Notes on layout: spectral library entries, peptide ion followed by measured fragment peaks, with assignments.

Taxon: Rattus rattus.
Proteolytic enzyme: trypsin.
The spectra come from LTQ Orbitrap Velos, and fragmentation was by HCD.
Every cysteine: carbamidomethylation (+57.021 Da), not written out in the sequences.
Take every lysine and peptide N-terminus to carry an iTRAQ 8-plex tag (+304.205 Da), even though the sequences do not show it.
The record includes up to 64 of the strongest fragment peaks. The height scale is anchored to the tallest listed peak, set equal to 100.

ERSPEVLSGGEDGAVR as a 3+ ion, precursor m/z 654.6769
[
1) 102.055|3 (immonium E)
2) 112.087|3 (immonium R-NH3)
3) 136.076|4
4) 141.094|2
5) 142.098|4
6) 158.092|7 (y1-NH3)
7) 159.104|2
8) 175.119|43 (y1)
9) 201.184|8
10) 202.083|2 (internal-SGG)
11) 203.184|6
12) 205.190|2
13) 227.102|6 (internal-PE)
14) 244.092|6 (internal-GGE)
15) 257.160|9 (y2-NH3)
16) 274.187|5 (y2)
17) 295.680|7 (b2++)
18) 302.097|2 (internal-GED)
19) 325.200|5
20) 330.684|2 (b3-NH3++)
21) 339.197|3 (b3++)
22) 385.220|3 (y4-NH3)
23) 402.246|48 (y4)
24) 429.089|16
25) 434.251|7 (b1)
26) 438.246|25
27) 445.120|100
28) 445.206|8
29) 445.258|3
30) 451.746|3
31) 452.244|45 (b5++)
32) 487.781|8
33) 501.286|3
34) 501.778|10 (b6++)
35) 517.273|9 (y5)
36) 548.332|3
37) 556.202|2
38) 558.322|5 (b7++)
39) 573.332|2 (b2-NH3)
40) 579.309|2
41) 590.364|2 (b2)
42) 621.343|2 (b9-H2O++)
43) 630.353|2 (b9++)
44) 644.375|3
45) 646.313|2 (y6)
46) 658.854|3 (b10++)
47) 660.358|10 (b3-NH3)
48) 703.334|4 (y7)
49) 760.359|12 (y8)
50) 781.394|2
51) 847.391|23 (y9)
52) 858.458|3
53) 875.481|8 (a5)
54) 886.453|8 (b5-NH3)
55) 903.480|21 (b5)
56) 960.473|7 (y10)
57) 974.556|3 (a6)
58) 1002.422|5
59) 1002.561|7 (b6)
60) 1003.411|3
61) 1003.578|2 (b6 M+1)
62) 1004.507|3
63) 1059.547|3 (y11)
64) 1087.644|3
]
Assignment confidence: secure

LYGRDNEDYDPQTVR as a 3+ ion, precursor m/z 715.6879
[
1) 112.087|3 (immonium R-NH3)
2) 136.075|17 (immonium Y)
3) 141.093|3
4) 143.100|3
5) 145.102|3
6) 147.108|2
7) 158.092|6 (y1-NH3)
8) 159.104|3
9) 161.110|3
10) 163.111|3
11) 173.128|5 (internal-TV-CO)
12) 175.119|24 (y1)
13) 198.124|3 (internal-PQ-CO)
14) 201.123|4 (internal-TV)
15) 201.184|9
16) 203.183|5
17) 205.190|2
18) 212.103|2
19) 219.194|2
20) 226.118|14 (internal-PQ)
21) 249.159|2
22) 251.102|2
23) 257.160|3 (y2-NH3)
24) 274.187|4 (y2)
25) 283.140|2
26) 304.225|3
27) 305.209|3 (whole tag)
28) 309.155|6 (internal-PQT-H2O)
29) 327.166|9 (internal-PQT)
30) 358.207|3 (y3-NH3)
31) 360.167|2
32) 375.235|4 (y3)
33) 382.209|2
34) 390.298|4 (a1)
35) 408.224|3
36) 418.293|16 (b1)
37) 426.234|3 (internal-PQTV)
38) 445.120|2
39) 455.256|3 (b5++)
40) 475.192|2
41) 486.266|2 (y4-NH3)
42) 503.294|3 (y4)
43) 553.362|2 (a2)
44) 556.319|6
45) 562.802|2
46) 565.308|2
47) 566.294|2
48) 576.799|2 (b7++)
49) 581.357|4 (b2)
50) 582.334|4 (y5-H2O)
51) 583.319|8 (y5-NH3)
52) 600.346|100 (y5)
53) 634.313|13 (b8++)
54) 638.378|2 (b3)
55) 687.269|2
56) 773.357|10 (b10++)
57) 850.329|4
58) 878.437|2 (y7)
59) 963.415|6
60) 965.346|2
61) 1049.434|2
62) 1128.415|4
63) 1169.519|2
64) 1241.507|6
]
Assignment confidence: secure